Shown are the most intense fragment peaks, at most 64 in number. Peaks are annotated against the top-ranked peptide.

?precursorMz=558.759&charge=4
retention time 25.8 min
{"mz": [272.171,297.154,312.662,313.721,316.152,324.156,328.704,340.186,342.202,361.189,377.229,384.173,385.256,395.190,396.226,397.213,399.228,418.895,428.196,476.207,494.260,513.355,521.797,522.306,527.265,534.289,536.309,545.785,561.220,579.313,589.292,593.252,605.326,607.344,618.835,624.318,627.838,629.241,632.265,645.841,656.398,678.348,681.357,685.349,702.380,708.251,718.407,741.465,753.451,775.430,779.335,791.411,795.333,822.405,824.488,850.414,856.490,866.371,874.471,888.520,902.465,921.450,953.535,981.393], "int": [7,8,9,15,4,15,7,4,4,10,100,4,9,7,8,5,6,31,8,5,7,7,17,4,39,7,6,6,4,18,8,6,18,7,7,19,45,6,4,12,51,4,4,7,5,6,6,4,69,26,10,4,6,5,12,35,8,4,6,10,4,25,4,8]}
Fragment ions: 791.41 = y6+, 545.79 = y9++ +DLA, 645.84 = y11++ +SI, 681.36 = y12++ +A, 561.22 = b5+, 708.25 = b6+ +M(ox), 629.24 = b11++, 399.23 = y3-H2O+
Candidates:
* DKSDDM(ox)YASIDLAMDKIER (0.90)
Mods: oxidation on M6; Elemental formula: C92H150N24O36S2; From protein: Ribosome hibernation promoting factor (yfiA, Q1DDE8); Species: Myxococcus xanthus
Looks chimeric with: VPAQMPPEAPPELVAK, 3+, precursor 558.64. Ions: 396.23 = b4+, 527.27 = b5+, 624.32 = b6+, 656.40 = y6+, 753.45 = y7+, 824.49 = y8+, 850.41 = b8+, 921.45 = b9+, 953.54 = y9+

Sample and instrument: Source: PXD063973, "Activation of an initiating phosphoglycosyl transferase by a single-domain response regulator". Species sampled: Myxococcus xanthus DK 1622. Enzymatic digestion was performed using trypsin. Instrument: Orbitrap Exploris 480, HCD.